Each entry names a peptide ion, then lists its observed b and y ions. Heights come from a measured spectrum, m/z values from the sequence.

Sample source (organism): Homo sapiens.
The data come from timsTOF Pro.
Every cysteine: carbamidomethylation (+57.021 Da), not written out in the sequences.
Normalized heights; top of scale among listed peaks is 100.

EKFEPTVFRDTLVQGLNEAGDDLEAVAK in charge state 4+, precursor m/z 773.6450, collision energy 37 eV
317.218 37 y3
388.255 56 y4
405.213 34 b3
459.232 45 y9^2
517.298 33 y5
534.256 57 b4
630.382 30 y6
675.838 54 b11^2
732.356 53 b6
732.380 36 b12^2
745.409 47 y7
781.914 53 b13^2
831.425 33 b7
845.944 44 b14^2
860.436 33 y8
874.454 84 b15^2
917.457 100 y9
921.976 38 y18^2
930.996 34 b16^2
988.018 44 b17^2
988.495 32 y10
1052.539 44 b18^2
1117.537 29 y11
1231.580 25 y12
1231.595 22 b22^2

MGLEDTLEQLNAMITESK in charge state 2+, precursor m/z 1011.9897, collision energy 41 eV
302.153 54 b3
363.187 34 y3
431.196 71 b4
464.235 100 y4
546.223 51 b5
577.319 18 y5
647.271 46 b6
708.360 59 y6
760.355 16 b7
779.397 43 y7
889.397 60 b8
893.440 99 y8
1006.524 37 y9
1017.456 43 b9
1130.540 7 b10
1134.582 25 y10
1244.583 41 b11
1263.625 52 y11
1315.620 32 b12
1376.709 9 y12

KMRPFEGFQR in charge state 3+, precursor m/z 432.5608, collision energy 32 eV
303.178 21 y2
507.267 100 y4
584.290 44 y9^2
636.310 54 y5
783.378 85 y6
880.431 64 y7

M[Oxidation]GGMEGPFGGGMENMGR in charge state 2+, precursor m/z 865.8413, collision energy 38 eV
363.181 90 y3
393.126 66 b4
477.224 98 y4
522.169 57 b5
579.190 100 b6
606.266 83 y5
737.307 22 y6
794.328 55 y7
823.311 59 b8
851.350 55 y8
880.333 82 b9
908.371 88 y9
937.354 11 b10
994.376 69 b11
1152.492 62 y11
1209.514 10 y12
1254.459 88 b13
1338.557 53 y13

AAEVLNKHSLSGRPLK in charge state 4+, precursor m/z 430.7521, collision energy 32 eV
357.250 81 y3
513.351 69 y4
561.841 80 y10^2
570.372 40 y5
657.404 63 y6
770.488 81 y7
857.520 87 y8
950.505 9 b9
994.579 100 y9

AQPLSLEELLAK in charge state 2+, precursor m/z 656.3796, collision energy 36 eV
297.156 65 b3
331.234 68 y3
444.318 33 y4
497.272 34 b5
573.361 29 y5
702.403 71 y6
815.487 100 y7
902.519 98 y8
1015.603 55 y9
1112.656 64 y10